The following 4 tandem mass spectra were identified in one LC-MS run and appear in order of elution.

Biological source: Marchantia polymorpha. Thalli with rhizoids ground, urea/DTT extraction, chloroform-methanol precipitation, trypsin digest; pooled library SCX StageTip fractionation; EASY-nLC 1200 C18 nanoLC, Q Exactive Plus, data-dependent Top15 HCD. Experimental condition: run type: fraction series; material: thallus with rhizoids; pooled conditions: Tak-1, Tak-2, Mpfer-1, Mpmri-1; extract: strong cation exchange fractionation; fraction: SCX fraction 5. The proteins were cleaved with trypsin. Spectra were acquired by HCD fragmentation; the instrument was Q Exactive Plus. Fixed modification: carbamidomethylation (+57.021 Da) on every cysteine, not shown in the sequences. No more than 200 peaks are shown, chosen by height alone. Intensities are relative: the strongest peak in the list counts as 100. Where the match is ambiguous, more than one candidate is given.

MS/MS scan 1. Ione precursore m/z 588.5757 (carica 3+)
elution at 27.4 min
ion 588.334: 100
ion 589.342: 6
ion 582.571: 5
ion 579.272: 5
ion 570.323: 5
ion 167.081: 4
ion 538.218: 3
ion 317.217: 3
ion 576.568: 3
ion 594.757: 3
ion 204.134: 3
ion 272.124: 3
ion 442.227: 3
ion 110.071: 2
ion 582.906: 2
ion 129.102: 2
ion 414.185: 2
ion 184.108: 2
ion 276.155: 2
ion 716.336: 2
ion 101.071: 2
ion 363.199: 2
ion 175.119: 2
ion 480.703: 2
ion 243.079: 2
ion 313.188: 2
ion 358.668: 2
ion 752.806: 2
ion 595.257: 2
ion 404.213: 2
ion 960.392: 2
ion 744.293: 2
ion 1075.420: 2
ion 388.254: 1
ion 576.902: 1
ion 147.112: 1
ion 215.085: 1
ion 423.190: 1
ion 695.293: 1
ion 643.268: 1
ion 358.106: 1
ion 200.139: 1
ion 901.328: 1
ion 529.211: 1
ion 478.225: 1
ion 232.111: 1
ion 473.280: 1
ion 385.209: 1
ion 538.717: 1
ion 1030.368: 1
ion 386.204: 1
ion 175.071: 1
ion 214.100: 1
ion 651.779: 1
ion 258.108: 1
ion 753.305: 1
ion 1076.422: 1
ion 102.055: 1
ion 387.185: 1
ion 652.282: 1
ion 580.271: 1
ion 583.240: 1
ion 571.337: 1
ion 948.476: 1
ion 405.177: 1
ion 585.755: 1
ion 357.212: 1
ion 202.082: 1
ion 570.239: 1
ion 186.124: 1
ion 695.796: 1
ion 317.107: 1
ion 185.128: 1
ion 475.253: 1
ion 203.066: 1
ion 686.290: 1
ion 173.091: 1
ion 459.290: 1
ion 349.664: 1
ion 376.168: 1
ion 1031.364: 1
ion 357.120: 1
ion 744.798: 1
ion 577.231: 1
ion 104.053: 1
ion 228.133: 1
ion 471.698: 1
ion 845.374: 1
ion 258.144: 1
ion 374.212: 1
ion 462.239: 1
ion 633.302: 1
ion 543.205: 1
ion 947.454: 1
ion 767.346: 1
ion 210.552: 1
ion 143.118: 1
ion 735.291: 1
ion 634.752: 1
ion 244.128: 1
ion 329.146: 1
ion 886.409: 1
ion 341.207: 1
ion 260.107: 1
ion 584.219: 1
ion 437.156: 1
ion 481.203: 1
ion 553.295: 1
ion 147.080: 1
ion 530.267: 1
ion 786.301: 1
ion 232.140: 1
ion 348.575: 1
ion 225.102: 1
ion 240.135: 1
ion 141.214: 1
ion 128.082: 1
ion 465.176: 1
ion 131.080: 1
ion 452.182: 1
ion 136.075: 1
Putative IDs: {"QMDSNLDDEHTDTSR": "99%"}
Intensity explained: 31% | Bond coverage: 12 of 14 | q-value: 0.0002
Fragment annotation: 582.57 p-H2O 3+, 579.27 y(5), 538.22 y(9) 2+, 594.76 y(10) 2+, 110.07 H immonium, 582.91 p-H2O 3+ M+1, 414.19 y(7)-H2O 2+, 716.34 y(6), 101.07 a(1), 363.20 y(3), 175.12 y(1), 480.70 y(8) 2+, 243.08 b(2)-NH3, 358.67 y(6) 2+, 752.81 y(13) 2+, 595.26 y(10) 2+ M+1, 960.39 y(8), 744.29 y(13)-NH3 2+, 1075.42 y(9), 423.19 y(7) 2+, 695.29 y(12) 2+, 643.27 y(11)-NH3 2+, 358.11 b(3)-NH3, 200.14 NL-CO internal, 901.33 b(8)-H2O, 529.21 y(9)-H2O 2+, 478.23 y(4), 232.11 a(2), 538.72 y(9) 2+ M+1, 1030.37 b(9)-H2O, 175.07 DS-CO internal, 651.78 y(11) 2+, 753.31 y(13) 2+ M+1, 1076.42 y(9) M+1, 102.06 E immonium, 652.28 y(11) 2+ M+1, 580.27 y(5) M+1, 583.24 p-H2O 3+ M+2, 585.76 y(10)-H2O 2+, 202.08 SN internal, 695.80 y(12) 2+ M+1, 317.11 DSN internal, 203.07 DS internal, 686.29 y(12)-H2O 2+, 349.66 y(6)-H2O 2+, 1031.36 b(9)-H2O M+1, 357.12 b(3)-H2O, 744.80 y(13)-NH3 2+ M+1, 104.05 M immonium, 228.13 NL internal, 471.70 y(8)-H2O 2+, 845.37 y(7), 634.75 b(11)-H2O 2+, 260.11 b(2), 584.22 b(10)-H2O 2+, 481.20 y(8) 2+ M+1, 786.30 b(7)-H2O

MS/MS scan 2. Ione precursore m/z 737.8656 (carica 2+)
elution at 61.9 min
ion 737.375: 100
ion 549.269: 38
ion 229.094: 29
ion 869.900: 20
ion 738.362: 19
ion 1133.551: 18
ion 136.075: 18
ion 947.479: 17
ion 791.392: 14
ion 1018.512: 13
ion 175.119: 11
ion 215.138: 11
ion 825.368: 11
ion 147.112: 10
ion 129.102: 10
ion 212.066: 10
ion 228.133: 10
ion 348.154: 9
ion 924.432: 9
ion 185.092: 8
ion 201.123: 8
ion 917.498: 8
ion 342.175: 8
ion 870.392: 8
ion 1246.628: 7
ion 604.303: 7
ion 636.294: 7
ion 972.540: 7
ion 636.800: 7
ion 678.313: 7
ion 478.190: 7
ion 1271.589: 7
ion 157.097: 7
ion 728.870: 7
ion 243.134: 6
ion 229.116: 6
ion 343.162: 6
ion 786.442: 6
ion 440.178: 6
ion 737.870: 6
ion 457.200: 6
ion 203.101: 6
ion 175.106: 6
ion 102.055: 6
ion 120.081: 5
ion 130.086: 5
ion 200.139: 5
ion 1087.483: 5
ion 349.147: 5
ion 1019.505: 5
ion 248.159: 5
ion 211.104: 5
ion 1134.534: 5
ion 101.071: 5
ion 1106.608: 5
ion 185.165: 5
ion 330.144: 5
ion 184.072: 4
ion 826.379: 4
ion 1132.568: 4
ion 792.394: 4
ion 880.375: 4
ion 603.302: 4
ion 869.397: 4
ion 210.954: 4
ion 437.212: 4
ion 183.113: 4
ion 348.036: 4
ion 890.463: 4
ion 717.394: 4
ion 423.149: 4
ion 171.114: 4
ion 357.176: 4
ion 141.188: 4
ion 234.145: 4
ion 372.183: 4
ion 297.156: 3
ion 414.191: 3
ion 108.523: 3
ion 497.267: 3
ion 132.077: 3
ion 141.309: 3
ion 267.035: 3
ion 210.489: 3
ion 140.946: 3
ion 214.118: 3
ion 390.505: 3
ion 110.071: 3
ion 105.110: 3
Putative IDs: {"NNLDAGVIEPSMSK": "99%"}
Intensity explained: 32% | Bond coverage: 10 of 13 | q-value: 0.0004
Fragment annotation: 549.27 y(5), 229.09 b(2), 1133.55 y(11), 947.48 y(9), 791.39 y(7), 1018.51 y(10), 147.11 y(1), 129.10 y(1)-H2O, 212.07 b(2)-NH3, 348.15 y(3)-NH3, 342.18 b(3), 1246.63 y(12), 678.31 y(6), 728.87 p-H2O 2+, 440.18 b(4)-NH3, 457.20 b(4), 102.06 E immonium, 130.09 y(1)-NH3, 792.39 y(7) M+1, 890.46 y(8), 357.18 LDAG internal, 234.15 y(2)
Apparently also in the isolation window: AGVDNTSLLQATER [z=2] - 175.12 y(1), 228.13 b(3), 343.16 b(4), 604.30 y(5), 917.50 y(8)

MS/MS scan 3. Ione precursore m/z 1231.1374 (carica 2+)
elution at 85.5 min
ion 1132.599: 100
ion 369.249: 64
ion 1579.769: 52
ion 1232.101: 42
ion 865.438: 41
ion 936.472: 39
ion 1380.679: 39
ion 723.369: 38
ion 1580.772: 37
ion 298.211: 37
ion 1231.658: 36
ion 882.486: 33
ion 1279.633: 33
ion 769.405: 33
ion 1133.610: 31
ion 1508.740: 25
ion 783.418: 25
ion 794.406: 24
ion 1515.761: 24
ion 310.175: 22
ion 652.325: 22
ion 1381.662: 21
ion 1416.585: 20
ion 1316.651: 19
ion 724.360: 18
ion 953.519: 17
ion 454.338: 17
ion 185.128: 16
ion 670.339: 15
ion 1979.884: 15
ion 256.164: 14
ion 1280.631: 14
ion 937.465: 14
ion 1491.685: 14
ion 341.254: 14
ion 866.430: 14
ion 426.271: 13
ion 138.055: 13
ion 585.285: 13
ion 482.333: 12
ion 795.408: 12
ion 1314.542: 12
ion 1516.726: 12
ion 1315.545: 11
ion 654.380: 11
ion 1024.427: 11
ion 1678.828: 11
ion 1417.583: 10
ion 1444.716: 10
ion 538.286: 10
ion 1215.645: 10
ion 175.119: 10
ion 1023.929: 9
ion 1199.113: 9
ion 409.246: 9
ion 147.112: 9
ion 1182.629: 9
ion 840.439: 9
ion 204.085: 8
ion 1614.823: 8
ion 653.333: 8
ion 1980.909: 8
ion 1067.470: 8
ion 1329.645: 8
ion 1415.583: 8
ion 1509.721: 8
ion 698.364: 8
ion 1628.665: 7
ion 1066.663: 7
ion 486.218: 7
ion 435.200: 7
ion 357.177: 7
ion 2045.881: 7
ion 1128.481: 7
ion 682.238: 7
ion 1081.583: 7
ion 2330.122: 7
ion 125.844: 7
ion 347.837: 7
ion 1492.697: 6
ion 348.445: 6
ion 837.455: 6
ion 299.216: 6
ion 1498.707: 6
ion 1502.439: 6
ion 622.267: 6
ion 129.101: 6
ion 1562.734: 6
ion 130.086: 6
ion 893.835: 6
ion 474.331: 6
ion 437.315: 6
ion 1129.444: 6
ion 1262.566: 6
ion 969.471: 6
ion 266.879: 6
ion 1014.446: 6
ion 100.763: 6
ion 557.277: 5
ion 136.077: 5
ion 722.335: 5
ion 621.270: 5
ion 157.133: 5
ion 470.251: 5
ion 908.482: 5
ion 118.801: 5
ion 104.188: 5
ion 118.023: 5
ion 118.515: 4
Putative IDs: {"LALALGDEVAQTM(+15.99)PVAAAANEVYK": "99%"}
Intensity explained: 56% | Bond coverage: 20 of 23 | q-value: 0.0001
Fragment annotation: 1132.60 y(11), 369.25 b(4), 1579.77 y(15), 865.44 y(8), 936.47 y(9), 1380.68 y(13), 723.37 y(6), 1580.77 y(15) M+1, 298.21 b(3), 882.49 b(9), 1279.63 y(12), 1133.61 y(11) M+1, 1508.74 y(14), 783.42 b(8), 794.41 y(7), 310.18 y(2), 652.33 y(5), 953.52 b(10), 454.34 a(5), 185.13 b(2), 256.16 ALA internal, 1280.63 y(12) M+1, 341.25 a(4), 482.33 b(5), 795.41 y(7) M+1, 654.38 b(7), 1678.83 y(16), 538.29 y(4), 409.25 y(3), 147.11 y(1), 1182.63 b(12), 653.33 y(5) M+1, 357.18 ALGD internal, 1081.58 b(11), 299.22 b(3) M+1, 129.10 y(1)-H2O, 1562.73 y(15)-NH3, 130.09 y(1)-NH3, 136.08 Y immonium, 157.13 a(2)

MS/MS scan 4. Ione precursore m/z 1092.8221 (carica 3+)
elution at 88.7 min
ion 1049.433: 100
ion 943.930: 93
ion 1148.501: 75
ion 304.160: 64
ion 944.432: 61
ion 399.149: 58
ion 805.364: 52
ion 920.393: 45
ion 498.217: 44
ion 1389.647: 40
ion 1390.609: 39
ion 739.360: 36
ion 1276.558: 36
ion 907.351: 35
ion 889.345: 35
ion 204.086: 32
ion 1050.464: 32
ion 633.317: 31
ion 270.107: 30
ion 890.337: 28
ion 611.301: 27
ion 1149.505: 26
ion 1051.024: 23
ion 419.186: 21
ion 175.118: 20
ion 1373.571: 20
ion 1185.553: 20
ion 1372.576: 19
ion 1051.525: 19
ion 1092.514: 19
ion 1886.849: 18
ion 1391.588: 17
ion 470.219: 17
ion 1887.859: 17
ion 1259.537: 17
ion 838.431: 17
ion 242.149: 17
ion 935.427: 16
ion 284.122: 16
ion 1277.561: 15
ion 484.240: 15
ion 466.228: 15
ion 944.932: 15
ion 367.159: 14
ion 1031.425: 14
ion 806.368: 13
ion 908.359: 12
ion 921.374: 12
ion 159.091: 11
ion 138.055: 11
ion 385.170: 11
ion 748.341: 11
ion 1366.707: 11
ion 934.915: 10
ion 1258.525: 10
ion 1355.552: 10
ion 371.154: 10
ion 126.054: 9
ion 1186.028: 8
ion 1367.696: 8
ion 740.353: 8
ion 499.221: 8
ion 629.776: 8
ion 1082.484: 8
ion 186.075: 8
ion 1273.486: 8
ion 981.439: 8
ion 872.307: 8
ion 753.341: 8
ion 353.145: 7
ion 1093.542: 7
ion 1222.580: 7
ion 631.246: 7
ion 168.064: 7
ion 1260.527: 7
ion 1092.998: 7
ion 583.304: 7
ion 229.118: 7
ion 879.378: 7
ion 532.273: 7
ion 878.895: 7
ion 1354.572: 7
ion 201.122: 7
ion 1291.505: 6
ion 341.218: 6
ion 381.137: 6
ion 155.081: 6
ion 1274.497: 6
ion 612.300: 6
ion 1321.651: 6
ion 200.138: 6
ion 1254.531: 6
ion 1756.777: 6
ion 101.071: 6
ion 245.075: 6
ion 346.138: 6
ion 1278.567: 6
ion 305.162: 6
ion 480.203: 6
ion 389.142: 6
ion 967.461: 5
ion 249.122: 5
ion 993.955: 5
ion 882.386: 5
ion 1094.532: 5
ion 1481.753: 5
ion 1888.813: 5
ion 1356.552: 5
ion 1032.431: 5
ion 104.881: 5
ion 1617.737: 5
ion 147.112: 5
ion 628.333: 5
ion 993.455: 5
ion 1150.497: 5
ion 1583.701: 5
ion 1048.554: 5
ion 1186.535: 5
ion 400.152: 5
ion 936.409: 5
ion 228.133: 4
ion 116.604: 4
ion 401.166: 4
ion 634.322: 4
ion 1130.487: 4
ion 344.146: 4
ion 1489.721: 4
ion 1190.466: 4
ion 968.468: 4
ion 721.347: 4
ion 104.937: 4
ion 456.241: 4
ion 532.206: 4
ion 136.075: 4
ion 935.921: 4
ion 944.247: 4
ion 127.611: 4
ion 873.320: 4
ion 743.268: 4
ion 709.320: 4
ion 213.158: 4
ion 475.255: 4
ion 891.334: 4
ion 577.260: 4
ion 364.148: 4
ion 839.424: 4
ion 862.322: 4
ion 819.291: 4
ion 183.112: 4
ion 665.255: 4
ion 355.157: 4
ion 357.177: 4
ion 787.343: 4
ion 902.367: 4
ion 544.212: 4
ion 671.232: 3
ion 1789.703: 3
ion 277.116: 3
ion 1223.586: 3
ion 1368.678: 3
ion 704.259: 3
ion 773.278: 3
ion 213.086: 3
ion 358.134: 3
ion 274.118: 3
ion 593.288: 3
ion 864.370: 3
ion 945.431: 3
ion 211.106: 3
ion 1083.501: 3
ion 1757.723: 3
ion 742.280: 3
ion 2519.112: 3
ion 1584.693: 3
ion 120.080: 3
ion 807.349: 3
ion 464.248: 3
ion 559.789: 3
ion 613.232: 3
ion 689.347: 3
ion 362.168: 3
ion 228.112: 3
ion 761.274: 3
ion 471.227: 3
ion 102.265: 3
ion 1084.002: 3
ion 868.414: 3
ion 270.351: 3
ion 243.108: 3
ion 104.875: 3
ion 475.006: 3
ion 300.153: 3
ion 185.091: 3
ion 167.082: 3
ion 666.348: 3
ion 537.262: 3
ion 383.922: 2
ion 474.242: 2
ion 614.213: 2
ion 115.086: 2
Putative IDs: {"EFSWDGNAPGETVPGDEVLQVEDGDTLDER": "99%"}
Intensity explained: 64% | Bond coverage: 20 of 29 | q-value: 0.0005
Fragment annotation: 1049.43 y(9), 943.93 y(17) 2+, 1148.50 y(10), 304.16 y(2), 944.43 y(17) 2+ M+1, 399.15 PGDE internal, 805.36 y(7), 920.39 y(8), 498.22 PGDEV internal, 1389.65 y(12), 1276.56 y(11), 907.35 b(8), 889.35 b(8)-H2O, 633.32 y(5), 270.11 PGD internal, 890.34 b(8)-NH3, 611.30 PGDEVL internal, 1149.51 y(10) M+1, 419.19 y(3), 175.12 y(1), 1373.57 b(13)-NH3, 1185.55 y(22) 2+, 1372.58 b(13)-H2O, 1886.85 y(17), 1887.86 y(17) M+1, 1259.54 y(11)-NH3, 242.15 LQ internal, 935.43 y(17)-NH3 2+, 284.12 PGE internal, 1277.56 y(11) M+1, 484.24 PGETV internal, 944.93 y(17) 2+ M+2, 1031.43 y(9)-H2O, 806.37 y(7) M+1, 908.36 b(8) M+1, 159.09 W immonium, 385.17 PGET internal, 748.34 y(6), 934.92 y(17)-H2O 2+, 499.22 PGDEV internal M+1, 629.78 y(11)-H2O 2+, 229.12 EV internal, 532.27 y(4), 201.12 TV internal, 1291.51 b(12), 341.22 VLQ internal, 155.08 PG internal, 612.30 PGDEVL internal M+1, 200.14 QV-CO internal, 101.07 Q immonium, 245.08 DE internal, 346.14 b(3)-H2O, 1278.57 y(11) M+2, 305.16 y(2) M+1, 389.14 SWD internal, 249.12 a(2), 993.96 y(18) 2+ M+1, 1032.43 y(9)-H2O M+1, 1617.74 y(14), 993.46 y(18) 2+, 400.15 PGDE internal M+1, 228.13 QV internal, 401.17 GDEV internal, 634.32 y(5) M+1, 1130.49 y(10)-H2O, 344.15 DEV internal, 1190.47 b(11), 935.92 y(17)-NH3 2+ M+1, 213.16 VL internal, 891.33 b(8)-NH3 M+1, 364.15 b(3), 819.29 b(7)-NH3, 183.11 TV-H2O internal, 665.26 b(5), 355.16 APGE internal, 357.18 QVE internal, 277.12 b(2), 704.26 b(6)-H2O, 358.13 DGNA internal, 274.12 SW internal, 945.43 y(17) 2+ M+3, 211.11 EV-H2O internal, 120.08 F immonium, 243.11 GNA internal